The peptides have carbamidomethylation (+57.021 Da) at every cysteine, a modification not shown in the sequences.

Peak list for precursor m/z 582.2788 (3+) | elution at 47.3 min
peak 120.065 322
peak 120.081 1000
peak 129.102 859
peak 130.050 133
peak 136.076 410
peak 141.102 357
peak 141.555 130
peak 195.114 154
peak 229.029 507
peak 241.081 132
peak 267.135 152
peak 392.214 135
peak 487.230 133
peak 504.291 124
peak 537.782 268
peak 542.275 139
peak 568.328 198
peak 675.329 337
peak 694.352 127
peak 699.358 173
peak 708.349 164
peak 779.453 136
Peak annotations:
120.065,y1
267.135,y2
129.102,b2++
537.782,b9++
675.329,b11++
120.081,imm F
Candidate sequences:
#1 KKQIQFADDM(+15.99)QEFT (prob. 90%)
Monoisotopic mass: 1743.8138 Da; Explained intensity: 48%; Protein match: S-adenosylhomocysteine hydrolase-like protein 1 (AHCYL1, O43865); Order taken from the database: Q3-D9, M10-Q11

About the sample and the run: Organism of origin: Homo sapiens. Conditions of this sample: material: frontal cortex; clinical group: Alzheimer's disease. The proteins were cleaved with Lys-N. Spectra were recorded on Orbitrap Eclipse using HCD fragmentation.